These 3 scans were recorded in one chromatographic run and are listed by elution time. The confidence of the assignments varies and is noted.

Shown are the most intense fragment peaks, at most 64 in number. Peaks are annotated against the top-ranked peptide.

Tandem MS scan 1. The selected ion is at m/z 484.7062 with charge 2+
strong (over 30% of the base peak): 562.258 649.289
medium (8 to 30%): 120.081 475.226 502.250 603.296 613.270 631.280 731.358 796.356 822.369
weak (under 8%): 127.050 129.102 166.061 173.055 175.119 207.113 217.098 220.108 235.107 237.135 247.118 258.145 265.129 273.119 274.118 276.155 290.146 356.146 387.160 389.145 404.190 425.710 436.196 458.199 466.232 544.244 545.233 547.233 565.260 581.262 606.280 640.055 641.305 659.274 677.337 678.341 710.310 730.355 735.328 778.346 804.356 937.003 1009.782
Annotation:
175.119 → y1+ +R
290.146 → y2+ +N[+0.9840]
404.190 → y3+ +N
475.226 → y4+ +A
562.258 → y5+ +S
649.289 → y6+ +S
796.356 → y7+ +F
173.055 → b2+ +GD
273.119 → y2-NH3+
387.160 → y3-NH3+
458.199 → y4-NH3+
544.244 → y5-H2O+
545.233 → y5-NH3+
631.280 → y6-H2O+
778.346 → y7-H2O+
389.145 → b4-H2O+
207.113 → internal FS-CO
217.098 → internal FS-H2O
235.107 → internal FS
120.081 → F immonium
Top hit: GDFSSANN[+0.9840]R (almost certain)
Theoretical neutral mass: 967.3995 Da | Matched intensity: 68%

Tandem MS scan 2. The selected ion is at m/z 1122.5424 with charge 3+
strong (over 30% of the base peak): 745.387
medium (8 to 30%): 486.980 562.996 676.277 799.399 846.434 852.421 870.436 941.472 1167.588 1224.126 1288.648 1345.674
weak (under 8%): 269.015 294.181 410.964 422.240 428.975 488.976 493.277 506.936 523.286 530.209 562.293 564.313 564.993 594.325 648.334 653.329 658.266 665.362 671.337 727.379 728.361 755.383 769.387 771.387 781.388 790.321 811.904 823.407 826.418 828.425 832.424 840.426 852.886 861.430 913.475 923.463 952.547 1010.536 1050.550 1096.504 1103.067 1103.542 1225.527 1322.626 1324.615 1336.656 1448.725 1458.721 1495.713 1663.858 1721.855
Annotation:
676.277 → y6+
790.321 → y7+ +N
811.904 → b15++
1721.855 → b16+ +V
861.430 → b16++
1103.067 → b21++
1167.588 → b22++ +E
1224.126 → b23++ +I
1288.648 → b24++ +E
1345.674 → b25++ +N
1458.721 → b27++ +PE
658.266 → y6-H2O+
745.387 → b14-H2O++
852.421 → b16-H2O++
1336.656 → b25-H2O++
530.209 → internal PETSD
Top hit: KSPSDVK[+58.0055]PLPSPDTDVPLSSVEIENPETSDQ (less likely) or K[+58.0055]SPSDVKPLPSPDTDVPLSSVEIENPETSDQ (less likely)

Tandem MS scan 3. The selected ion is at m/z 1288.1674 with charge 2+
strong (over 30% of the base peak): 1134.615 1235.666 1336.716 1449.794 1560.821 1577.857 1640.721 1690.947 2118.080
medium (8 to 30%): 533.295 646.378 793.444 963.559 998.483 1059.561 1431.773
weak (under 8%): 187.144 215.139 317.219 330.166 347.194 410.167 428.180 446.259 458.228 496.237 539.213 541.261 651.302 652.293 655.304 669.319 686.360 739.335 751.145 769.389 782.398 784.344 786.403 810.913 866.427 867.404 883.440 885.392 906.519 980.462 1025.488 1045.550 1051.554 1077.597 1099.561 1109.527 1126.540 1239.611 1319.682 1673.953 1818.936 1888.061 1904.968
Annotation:
317.219 → y3+ +GLK
446.259 → y4+ +E
533.295 → y5+ +S
646.378 → y6+ +L
793.444 → y7+ +F
906.519 → y8+ +L
963.559 → y9+ +G
1077.597 → y10+ +N
1134.615 → y11+ +G
1235.666 → y12+ +T
1336.716 → y13+ +T
1449.794 → y14+ +L
1577.857 → y15+ +Q
1690.947 → y16+ +L
1059.561 → y20++
215.139 → b2+ +TL
330.166 → b3+ +N[+0.9840]
458.228 → b4+ +Q
885.392 → b8+
998.483 → b9+ +L
1126.540 → b10+ +Q
1239.611 → b11+ +L
1319.682 → y13-NH3+
1431.773 → y14-H2O+
1560.821 → y15-NH3+
652.293 → b6-H2O+
739.335 → b7-H2O+
980.462 → b9-H2O+
1109.527 → b10-NH3+
187.144 → a2+
428.180 → internal QPDS
541.261 → internal PDSQL
669.319 → internal PDSQLQ
Top hit: TLN[+0.9840]QPDSQLQLTTGNGLFLSEGLK (highly likely)
Theoretical neutral mass: 2574.3177 Da | Matched intensity: 79%

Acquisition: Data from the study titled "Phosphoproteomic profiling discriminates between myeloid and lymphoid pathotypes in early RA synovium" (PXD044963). Sample organism: Homo sapiens. Conditions of this sample: material: synovial tissue biopsy; clinical group: rheumatoid arthritis, myeloid pathotype; treatment: none (treatment-naive); extract: total proteome. Protease for the digest: trypsin. Note that the instrument was Q Exactive.